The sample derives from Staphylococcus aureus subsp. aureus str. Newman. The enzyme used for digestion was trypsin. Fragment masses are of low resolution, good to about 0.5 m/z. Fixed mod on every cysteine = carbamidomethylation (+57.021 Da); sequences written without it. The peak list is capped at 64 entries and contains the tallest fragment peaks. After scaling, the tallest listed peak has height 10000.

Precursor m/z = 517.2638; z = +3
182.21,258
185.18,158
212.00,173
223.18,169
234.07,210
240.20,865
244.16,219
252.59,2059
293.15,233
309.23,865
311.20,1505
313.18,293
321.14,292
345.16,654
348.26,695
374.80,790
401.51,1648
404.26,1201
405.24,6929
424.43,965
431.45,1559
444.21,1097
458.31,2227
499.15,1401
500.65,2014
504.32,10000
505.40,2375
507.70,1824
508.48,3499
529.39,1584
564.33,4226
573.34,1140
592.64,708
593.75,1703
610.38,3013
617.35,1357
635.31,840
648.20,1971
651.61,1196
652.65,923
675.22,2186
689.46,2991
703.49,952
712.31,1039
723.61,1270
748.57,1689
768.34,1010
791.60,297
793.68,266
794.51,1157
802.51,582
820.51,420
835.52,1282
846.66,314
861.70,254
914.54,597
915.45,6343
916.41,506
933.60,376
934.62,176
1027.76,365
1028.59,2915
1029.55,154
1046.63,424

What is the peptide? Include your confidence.
- EAYGNK[Label:13C(6)15N(2)]DFIVGYR[Label:13C(6)15N(4)] (confidence 0.99)

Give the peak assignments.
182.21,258 n/a
185.18,158 y(1)
212.00,173 n/a
223.18,169 n/a
234.07,210 n/a
240.20,865 n/a
244.16,219 n/a
252.59,2059 y(4)^2+
293.15,233 n/a
309.23,865 y(5)^2+
311.20,1505 n/a
313.18,293 n/a
321.14,292 n/a
345.16,654 n/a
348.26,695 y(2)
374.80,790 n/a
401.51,1648 n/a
404.26,1201 n/a
405.24,6929 y(3)
424.43,965 n/a
431.45,1559 y(7)-H2O^2+
444.21,1097 n/a
458.31,2227 b(8)-H2O^2+
499.15,1401 n/a
500.65,2014 n/a
504.32,10000 y(4)
505.40,2375 y(4) iso1
507.70,1824 n/a
508.48,3499 y(8)^2+
529.39,1584 n/a
564.33,4226 b(10)-H2O^2+
573.34,1140 b(10)^2+
592.64,708 n/a
593.75,1703 y(10)^2+
610.38,3013 n/a
617.35,1357 y(5)
635.31,840 n/a
648.20,1971 n/a
651.61,1196 n/a
652.65,923 n/a
675.22,2186 n/a
689.46,2991 n/a
703.49,952 n/a
712.31,1039 n/a
723.61,1270 n/a
748.57,1689 n/a
768.34,1010 b(7)-H2O
791.60,297 n/a
793.68,266 n/a
794.51,1157 n/a
802.51,582 n/a
820.51,420 n/a
835.52,1282 n/a
846.66,314 n/a
861.70,254 n/a
914.54,597 n/a
915.45,6343 b(8)-H2O
916.41,506 n/a
933.60,376 b(8)
934.62,176 b(8) iso1
1027.76,365 n/a
1028.59,2915 b(9)-H2O
1029.55,154 n/a
1046.63,424 b(9)

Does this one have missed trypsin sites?
The peptide contains none.